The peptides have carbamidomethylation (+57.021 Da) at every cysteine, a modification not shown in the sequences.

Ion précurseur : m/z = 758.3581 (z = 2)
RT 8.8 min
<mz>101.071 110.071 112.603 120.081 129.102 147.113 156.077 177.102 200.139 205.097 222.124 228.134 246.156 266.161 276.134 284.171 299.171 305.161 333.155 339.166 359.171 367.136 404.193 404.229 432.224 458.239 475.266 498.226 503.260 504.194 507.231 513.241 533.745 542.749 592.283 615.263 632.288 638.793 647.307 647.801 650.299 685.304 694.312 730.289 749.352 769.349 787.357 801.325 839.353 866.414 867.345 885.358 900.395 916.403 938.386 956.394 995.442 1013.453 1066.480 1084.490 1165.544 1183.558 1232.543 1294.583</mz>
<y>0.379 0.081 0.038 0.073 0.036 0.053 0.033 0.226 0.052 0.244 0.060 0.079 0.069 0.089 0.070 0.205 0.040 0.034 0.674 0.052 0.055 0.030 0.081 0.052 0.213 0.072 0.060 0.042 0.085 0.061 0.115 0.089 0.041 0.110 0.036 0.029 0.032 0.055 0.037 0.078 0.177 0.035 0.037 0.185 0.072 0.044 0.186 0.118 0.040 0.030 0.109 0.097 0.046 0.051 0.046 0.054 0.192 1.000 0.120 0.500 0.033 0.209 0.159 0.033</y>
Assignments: {"y1": 147.113, "y2": 284.171, "y4": 513.241, "y5": 650.299, "y6": 787.357, "y7": 916.403, "y8": 1013.453, "y8²⁺": 507.231, "y9": 1084.490, "y9²⁺": 542.749, "y10": 1183.558, "y10²⁺": 592.283, "b2": 205.097, "b3": 333.155, "b4": 432.224, "b5": 503.260, "b8": 866.414, "b11": 1232.543, "b12²⁺": 685.304, "y1-H2O": 129.102, "y2-H2O": 266.161, "y5-H2O": 632.288, "y6-H2O": 769.349, "y8-H2O": 995.442, "y8-H2O²⁺": 498.226, "y9-H2O": 1066.480, "y9-H2O²⁺": 533.745, "y10-H2O": 1165.544, "y11-NH3": 1294.583, "y11-H2O²⁺": 647.307, "y11-NH3²⁺": 647.801, "a2": 177.102, "a3": 305.161, "a4": 404.229, "a5": 475.266, "p-H2O²⁺": 749.352, "QV-CO internal": 200.139, "QV internal": 228.134, "FQ internal": 276.134, "QVA internal": 299.171, "HND internal": 367.136, "HHND internal": 504.194, "PEHHN internal": 615.263, "PEHHND internal": 730.289, "Q immonium": 101.071, "H immonium": 110.071, "F immonium": 120.081}
Sequence: GFQVAPEHHNDHK
Confidence: confident, 99%
Molecular formula: C66H94N22O20 | Calculated monoisotopic mass: 1514.7015 Da | Precursor mass error: +0.1 ppm | Intensity explained: 86% | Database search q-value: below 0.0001 | Organism: Homo sapiens | Neutral mass: 1514.702 Da | Order taken from the database: G1-F2, N10-D11

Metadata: The biological source of the sample is Homo sapiens. The sample: material: right atrium biopsy; clinical group: mitral valve regurgitation; fraction: 6. Digestion of the proteins employed trypsin. The instrument in this experiment was Q Exactive; ions were fragmented by HCD.